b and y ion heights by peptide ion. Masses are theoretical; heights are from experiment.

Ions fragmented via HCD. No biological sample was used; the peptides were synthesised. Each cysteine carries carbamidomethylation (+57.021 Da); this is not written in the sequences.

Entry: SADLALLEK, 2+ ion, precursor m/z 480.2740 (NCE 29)
147.113 8 y1
159.076 62 b2
274.103 45 b3
276.155 15 y2
343.726 1 y6 2+
387.187 4 b4
389.239 23 y3
458.225 3 b5
502.324 23 y4
571.309 1 b6
573.361 51 y5
686.445 30 y6
801.472 100 y7
872.509 9 y8

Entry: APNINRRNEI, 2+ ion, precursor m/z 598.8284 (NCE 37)
169.097 57 b2
283.140 52 b3
396.224 22 b4
411.738 38 b7 2+
468.760 52 b8 2+
531.289 44 y4
533.281 100 b9 2+
563.310 66 y9 2+

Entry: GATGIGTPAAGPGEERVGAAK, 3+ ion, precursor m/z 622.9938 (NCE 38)
129.066 12 b2
145.097 1 y3 2+
147.113 16 y1
218.150 9 y2
230.114 13 b3
287.135 21 b4
289.187 2 y3
301.193 2 y6 2+
346.208 6 y4
365.714 1 y7 2+
400.219 5 b5
430.235 1 y8 2+
445.277 4 y5
457.241 2 b6
507.272 26 y10 2+
535.783 28 y11 2+
571.302 30 y12 2+
601.378 8 y6
606.820 16 y13 2+
655.341 100 b8
655.347 100 y14 2+
705.870 6 y15 2+
726.378 3 b9
730.421 15 y7
734.381 9 y16 2+
761.386 1 b17 2+
790.923 2 y17 2+
819.434 2 y18 2+
825.416 1 b19 2+
859.463 5 y8
916.485 11 y9
1013.537 48 y10
1070.559 56 y11
1141.596 34 y12
1212.633 17 y13
1309.686 14 y14

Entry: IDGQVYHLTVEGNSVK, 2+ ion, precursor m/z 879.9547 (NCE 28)
147.113 22 y1
229.118 16 b2
246.181 9 y2
333.213 10 y3
414.198 40 b4
447.256 4 y4
504.278 24 y5
513.267 15 b5
542.293 16 y10 2+
623.825 13 y11 2+
633.320 33 y6
673.359 14 y12 2+
676.330 6 b6
732.389 10 y7
757.368 15 b14 2+
765.899 100 y14 2+
813.389 32 b7
823.413 31 y15 2+
833.436 56 y8
926.473 25 b8
946.520 45 y9
1027.521 14 b9
1083.579 62 y10
1126.589 12 b10
1246.643 61 y11
1255.632 16 b11
1345.711 17 y12
1513.728 8 b14
1612.797 5 b15

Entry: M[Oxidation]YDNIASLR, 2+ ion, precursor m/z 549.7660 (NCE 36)
175.119 38 y1
288.203 11 y2
311.106 19 b2
375.235 41 y3
426.133 13 b3
446.272 100 y4
540.176 8 b4
559.356 36 y5
653.260 3 b5
673.399 82 y6
788.426 98 y7
951.489 29 y8

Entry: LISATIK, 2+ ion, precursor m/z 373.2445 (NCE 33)
147.113 46 y1
227.175 10 b2
260.197 30 y2
361.245 18 y3
432.282 7 y4
519.314 100 y5
632.398 27 y6

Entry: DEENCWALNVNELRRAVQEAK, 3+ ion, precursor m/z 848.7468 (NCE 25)
147.113 13 y1
218.150 22 y2
245.077 46 b2
374.119 23 b3
488.162 14 b4
600.346 3 y10 2+
648.193 18 b5
657.368 5 y11 2+
706.902 11 y12 2+
763.924 26 y13 2+
820.466 54 y14 2+
855.984 95 y15 2+
949.024 100 y16 2+
1029.039 56 y17 2+
1086.061 58 y18 2+
1150.582 40 y19 2+
1164.045 19 b19 2+
1199.564 9 b20 2+

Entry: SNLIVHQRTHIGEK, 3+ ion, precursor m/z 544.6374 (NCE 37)
147.113 38 y1
202.082 100 b2
276.155 4 y2
315.166 30 b3
333.177 38 y3
428.250 5 b4
446.261 20 y4
484.767 15 y8 2+
553.297 66 y9 2+
593.826 5 b10 2+
602.831 74 y10 2+
650.368 4 b11 2+
659.373 49 y11 2+
715.915 29 y12 2+
772.936 4 y13 2+
840.469 9 y7
968.527 24 y8
1105.586 14 y9

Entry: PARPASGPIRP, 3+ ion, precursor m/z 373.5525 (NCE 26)
116.071 4 y1
241.658 17 y4 2+
270.169 10 y5 2+
272.172 7 y2
290.664 8 b6 2+
319.174 10 b7 2+
385.256 12 y3
475.780 12 y9 2+
482.309 16 y4
511.299 100 y10 2+
539.330 12 y5
626.362 11 y6
637.342 8 b7
794.452 7 y8

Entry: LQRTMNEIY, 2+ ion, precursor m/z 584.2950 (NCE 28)
182.081 22 y1
242.150 3 b2
250.153 1 b4 2+
295.165 9 y2
315.673 1 b5 2+
372.695 4 b6 2+
398.251 3 b3
437.216 35 b7 2+
493.758 5 b8 2+
499.299 1 b4
630.339 5 b5
744.382 9 b6
873.425 100 b7
926.440 4 y7
986.509 25 b8
1054.499 1 y8

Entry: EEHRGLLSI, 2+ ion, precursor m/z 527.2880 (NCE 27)
110.071 3 Imm-H
132.102 26 y1
219.134 100 y2
259.092 7 b2
305.141 2 b5 2+
332.218 10 y3
361.683 33 b6 2+
396.151 5 b3
398.245 45 y7 2+
418.225 73 b7 2+
461.741 79 b8 2+
462.767 11 y8 2+
502.324 2 y5
552.253 8 b4
609.274 5 b5
658.425 16 y6
722.358 46 b6
795.484 28 y7
835.442 72 b7
922.474 14 b8
924.526 2 y8

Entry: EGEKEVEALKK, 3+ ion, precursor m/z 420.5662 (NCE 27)
147.113 25 y1
187.071 5 b2
194.650 5 y3 2+
230.168 31 y4 2+
275.208 29 y2
294.689 10 y5 2+
344.224 11 y6 2+
388.292 33 y3
459.329 100 y4
472.792 18 y8 2+
537.314 7 y9 2+
557.293 20 b10 2+
565.824 22 y10 2+
573.251 10 b5
588.372 69 y5
672.320 6 b6
687.440 7 y6
801.362 6 b7

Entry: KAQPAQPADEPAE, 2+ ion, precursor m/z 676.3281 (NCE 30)
148.060 7 y1
200.139 2 b2
219.098 11 y2
312.677 1 b6 2+
316.150 100 y3
328.198 20 b3
361.203 1 b7 2+
425.251 1 b4
445.193 4 y4
454.235 2 b9 2+
496.288 10 b5
518.757 5 b10 2+
560.220 1 y5
567.283 5 b11 2+
602.801 4 b12 2+
624.346 50 b6
721.399 1 b7
728.310 41 y7
792.436 9 b8
856.368 2 y8
907.463 12 b9
1024.458 7 y10
1036.506 64 b10
1204.596 3 b12

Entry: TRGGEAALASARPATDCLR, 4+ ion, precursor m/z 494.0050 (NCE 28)
175.119 4 y1
286.643 2 b6 2+
322.162 5 b7 2+
378.704 3 b8 2+
448.234 4 y3
501.242 6 b5
530.272 9 y9 2+
572.279 20 b6
573.788 63 y10 2+
600.300 8 b18 3+
609.306 100 y11 2+
643.316 53 b7
655.352 4 b14 2+
665.848 25 y12 2+
701.367 3 y13 2+
756.400 10 b8
832.398 4 y7